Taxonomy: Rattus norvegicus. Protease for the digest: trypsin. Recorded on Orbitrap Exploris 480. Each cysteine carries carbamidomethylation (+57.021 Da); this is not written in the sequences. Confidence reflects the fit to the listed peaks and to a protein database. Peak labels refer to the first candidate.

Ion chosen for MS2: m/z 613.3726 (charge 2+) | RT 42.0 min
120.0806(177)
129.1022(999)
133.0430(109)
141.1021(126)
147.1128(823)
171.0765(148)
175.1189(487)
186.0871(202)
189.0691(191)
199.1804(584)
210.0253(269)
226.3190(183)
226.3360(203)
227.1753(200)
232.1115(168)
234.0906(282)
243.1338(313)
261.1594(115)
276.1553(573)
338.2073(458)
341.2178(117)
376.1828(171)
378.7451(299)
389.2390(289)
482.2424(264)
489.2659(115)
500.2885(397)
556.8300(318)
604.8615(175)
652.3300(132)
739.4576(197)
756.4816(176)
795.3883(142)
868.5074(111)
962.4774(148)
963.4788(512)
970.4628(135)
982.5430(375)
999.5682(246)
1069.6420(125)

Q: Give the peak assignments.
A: 175.1189 y1 +R | 756.4816 y7 | 378.7451 y7++ | 999.5682 y9 +NE | 500.2885 y9++ | 556.8300 y10++ +I | 227.1753 b2 +II | 341.2178 b3 +N | 739.4576 y7-NH3 | 868.5074 y8-NH3 | 982.5430 y9-NH3 | 652.3300 b7-NH3 | 199.1804 a2 | 604.8615 precursor-NH3++

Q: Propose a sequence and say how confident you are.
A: {"IINEGAAILRR": "99%"}

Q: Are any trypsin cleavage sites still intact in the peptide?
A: 1, after R10.

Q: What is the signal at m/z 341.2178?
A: The peak at m/z 341.2178 is the ion b3, which here means the first 3 residues (IIN), charge 1+.

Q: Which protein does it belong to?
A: Serine/threonine-protein phosphatase 2B catalytic subunit beta isoform (Ppp3cb, P20651), residues 73 to 83.

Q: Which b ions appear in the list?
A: b2 and b3.